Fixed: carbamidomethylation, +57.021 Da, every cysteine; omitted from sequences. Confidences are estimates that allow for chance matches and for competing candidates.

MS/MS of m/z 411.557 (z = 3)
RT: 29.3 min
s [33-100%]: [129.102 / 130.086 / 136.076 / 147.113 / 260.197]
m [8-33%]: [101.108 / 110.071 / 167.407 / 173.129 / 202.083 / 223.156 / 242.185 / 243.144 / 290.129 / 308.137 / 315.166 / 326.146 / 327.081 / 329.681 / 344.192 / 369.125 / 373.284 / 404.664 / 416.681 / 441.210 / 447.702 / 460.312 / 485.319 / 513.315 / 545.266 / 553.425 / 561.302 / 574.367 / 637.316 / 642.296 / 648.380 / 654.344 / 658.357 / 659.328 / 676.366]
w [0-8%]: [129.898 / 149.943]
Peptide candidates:
- KNTNSNNSILK: 0.99
Modified residues: none; Elemental formula: C50H89N17O19; Monoisotopic mass: 1231.6521 Da; Explained intensity: 48%; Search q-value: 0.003; Protein: Protein transport protein SBH1 (SBH1, P52870); Organism: Saccharomyces cerevisiae; Precursor neutral mass: 1231.649 Da; Order taken from the database: K1-N2, N4-S5
Peak assignments: 147.113 -> y1 +K; 260.197 -> y2 +L; 373.284 -> y3 +I; 460.312 -> y4 +S; 243.144 -> b2 +KN; 344.192 -> b3 +T; 545.266 -> b5 +NS; 129.102 -> y1-H2O; 130.086 -> y1-NH3; 242.185 -> y2-H2O; 441.210 -> b4-NH3; 101.108 -> a1; 315.166 -> NSI internal

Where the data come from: Biological source: Saccharomyces cerevisiae. Sample conditions: material: mitochondria. The proteins underwent trypsin digestion. Data acquired on Orbitrap Exploris 480.